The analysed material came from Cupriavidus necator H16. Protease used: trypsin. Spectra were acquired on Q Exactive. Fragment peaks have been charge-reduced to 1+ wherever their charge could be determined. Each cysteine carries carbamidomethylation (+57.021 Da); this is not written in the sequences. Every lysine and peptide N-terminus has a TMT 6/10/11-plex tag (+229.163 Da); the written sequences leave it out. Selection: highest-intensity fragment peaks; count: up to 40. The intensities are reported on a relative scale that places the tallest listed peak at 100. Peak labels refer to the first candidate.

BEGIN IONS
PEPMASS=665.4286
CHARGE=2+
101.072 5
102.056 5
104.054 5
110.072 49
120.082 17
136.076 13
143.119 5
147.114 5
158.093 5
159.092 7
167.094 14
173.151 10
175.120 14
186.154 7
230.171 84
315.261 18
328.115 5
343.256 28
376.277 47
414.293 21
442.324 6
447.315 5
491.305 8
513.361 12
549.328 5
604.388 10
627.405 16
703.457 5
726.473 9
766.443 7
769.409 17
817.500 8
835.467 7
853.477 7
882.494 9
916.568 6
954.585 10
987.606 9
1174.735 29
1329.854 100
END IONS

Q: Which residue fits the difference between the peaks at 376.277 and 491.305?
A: The match is aspartate (D): gap 115.028, residue mass 115.027.

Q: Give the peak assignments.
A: y1 +K at 376.277 | y2 +D at 491.305 | y3 +L at 604.388 | y4 +V at 703.457 | y5 +N at 817.500 | y6 +V at 916.568 | y7 +A at 987.606 | b1 +L at 343.256 | b2 +A at 414.293 | b3 +V at 513.361 | b4 +N at 627.405 | b5 +V at 726.473 | b7 +LD at 954.585 | a1 at 315.261 | p at 1329.854 | cleaved tag at 230.171

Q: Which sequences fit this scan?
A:
  LAVNVLDK: high

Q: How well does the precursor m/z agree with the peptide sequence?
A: Computed m/z 665.4289, giving -0.5 ppm error.

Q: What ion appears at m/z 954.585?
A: The peak at m/z 954.585 belongs to b7, i.e. the first 7 residues (LAVNVLD), charge 1+.

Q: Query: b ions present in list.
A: b1, b2, b3, b4, b5 and b7.

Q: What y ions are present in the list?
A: y1, y2, y3, y4, y5, y6 and y7.